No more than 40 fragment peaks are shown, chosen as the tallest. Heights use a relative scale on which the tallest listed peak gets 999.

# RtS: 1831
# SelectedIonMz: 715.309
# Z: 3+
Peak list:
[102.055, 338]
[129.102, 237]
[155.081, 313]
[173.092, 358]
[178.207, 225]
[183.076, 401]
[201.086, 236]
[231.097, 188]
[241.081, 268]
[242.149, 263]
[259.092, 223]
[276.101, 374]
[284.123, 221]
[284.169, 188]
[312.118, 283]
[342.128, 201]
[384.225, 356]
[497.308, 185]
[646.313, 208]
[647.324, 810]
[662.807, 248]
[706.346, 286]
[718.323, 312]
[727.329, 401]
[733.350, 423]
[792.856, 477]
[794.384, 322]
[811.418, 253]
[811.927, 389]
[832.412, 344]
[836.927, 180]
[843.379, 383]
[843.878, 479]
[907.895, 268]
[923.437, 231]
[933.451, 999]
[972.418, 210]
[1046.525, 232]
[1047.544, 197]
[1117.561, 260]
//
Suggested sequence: EAEETMEC[Carbamidomethyl]LQEFPEHHK
Estimated probability: 0.99
Molecular formula: C90H134N24O33S2
Monoisotopic mass: 2142.8987 Da
Cleavages seen: 10 of 16
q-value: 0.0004
Precursor neutral mass: 2142.905 Da
Residues the ladder does not order: E1-A2, C8-Q10, P13-H15, H16-K17
Explained peaks:
y5: 647.32
y13^2 13C: 843.88
y12^2: 792.86
b2-18: 183.08
y11^2: 727.33
y13^2: 843.38
a2: 173.09
a1: 102.06
y6: 794.38
y11-18^2: 718.32
b3-18: 312.12
int(EE-18): 241.08
y14^2: 907.90
int(LQ): 242.15
y10^2: 662.81
y1-18: 129.10
b2: 201.09
y7: 923.44
int(EE): 259.09
y15^2: 972.42
int(ET): 231.10
y2: 284.17

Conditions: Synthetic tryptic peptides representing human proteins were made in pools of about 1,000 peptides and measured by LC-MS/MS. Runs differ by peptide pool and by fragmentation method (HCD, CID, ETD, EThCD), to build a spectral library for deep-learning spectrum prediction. Recorded for this sample: run type: standard; material: synthetic tryptic peptide pool. Setup: Orbitrap Fusion ETD, HCD. These are synthetic peptides, not a digest.